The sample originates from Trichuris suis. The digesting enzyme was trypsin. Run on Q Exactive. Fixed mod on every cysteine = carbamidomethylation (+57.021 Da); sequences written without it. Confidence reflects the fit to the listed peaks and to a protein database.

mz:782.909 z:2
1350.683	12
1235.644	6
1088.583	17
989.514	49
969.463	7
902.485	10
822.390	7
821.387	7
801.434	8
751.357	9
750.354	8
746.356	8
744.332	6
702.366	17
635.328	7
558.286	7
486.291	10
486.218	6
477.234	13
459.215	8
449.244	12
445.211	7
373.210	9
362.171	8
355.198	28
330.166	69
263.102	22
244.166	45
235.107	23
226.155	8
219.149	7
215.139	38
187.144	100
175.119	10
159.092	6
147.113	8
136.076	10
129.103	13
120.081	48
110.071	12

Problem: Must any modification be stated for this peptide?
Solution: None to report.

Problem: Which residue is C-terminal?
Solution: K, lysine.

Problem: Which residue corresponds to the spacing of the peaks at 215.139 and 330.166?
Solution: Between the peaks lies a gap of 115.027, matching aspartate (D), for which the residue mass is 115.027.

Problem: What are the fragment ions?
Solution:
* 187.144 = a2
* 330.166 = b3
* 989.514 = y9
* 120.081 = Imm-F
* 244.166 = y2
* 215.139 = b2
* 355.198 = y3-H2O
* 235.107 = internal DF-CO
* 263.102 = internal DF
* 1088.583 = y10
* 702.366 = y6
* 129.103 = y1-H2O
* 477.234 = b4
* 1350.683 = y12
* 902.485 = y8
* 486.291 = y4
* 373.210 = y3
* 801.434 = y7
* 147.113 = y1
* 226.155 = y2-H2O
* 362.171 = internal DFV
* 558.286 = b5-H2O
* 1235.644 = y11

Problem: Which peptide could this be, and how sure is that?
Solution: TLDFVSTVSEIEPK (99%)